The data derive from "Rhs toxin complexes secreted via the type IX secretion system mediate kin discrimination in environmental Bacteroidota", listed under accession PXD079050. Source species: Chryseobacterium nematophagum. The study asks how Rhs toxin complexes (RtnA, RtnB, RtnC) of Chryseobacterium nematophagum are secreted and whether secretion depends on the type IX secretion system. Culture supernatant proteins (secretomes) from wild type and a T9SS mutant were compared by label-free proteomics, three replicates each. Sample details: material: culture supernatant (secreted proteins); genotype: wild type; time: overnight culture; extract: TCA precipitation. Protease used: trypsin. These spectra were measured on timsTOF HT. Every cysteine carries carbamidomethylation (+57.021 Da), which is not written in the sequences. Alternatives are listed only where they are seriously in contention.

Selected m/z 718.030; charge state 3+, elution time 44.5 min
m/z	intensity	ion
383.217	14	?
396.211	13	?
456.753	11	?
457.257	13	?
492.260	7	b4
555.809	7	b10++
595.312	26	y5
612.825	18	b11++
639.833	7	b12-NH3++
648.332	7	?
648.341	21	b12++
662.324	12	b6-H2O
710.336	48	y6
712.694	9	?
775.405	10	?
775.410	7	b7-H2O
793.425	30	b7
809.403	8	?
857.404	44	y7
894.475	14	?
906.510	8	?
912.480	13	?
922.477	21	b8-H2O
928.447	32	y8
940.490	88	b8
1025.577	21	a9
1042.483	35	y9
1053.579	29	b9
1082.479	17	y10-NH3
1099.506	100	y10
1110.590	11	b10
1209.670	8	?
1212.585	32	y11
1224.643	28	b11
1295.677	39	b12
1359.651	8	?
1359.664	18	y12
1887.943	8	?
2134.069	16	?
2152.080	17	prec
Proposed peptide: HKPESTLFLGNAFDTEFAK
Reliability: very high, 99%
Alternative assignments: none
Modifications: none; Theoretical neutral mass: 2151.0637 Da; Intensity explained: 82%; Neutral mass: 2151.068 Da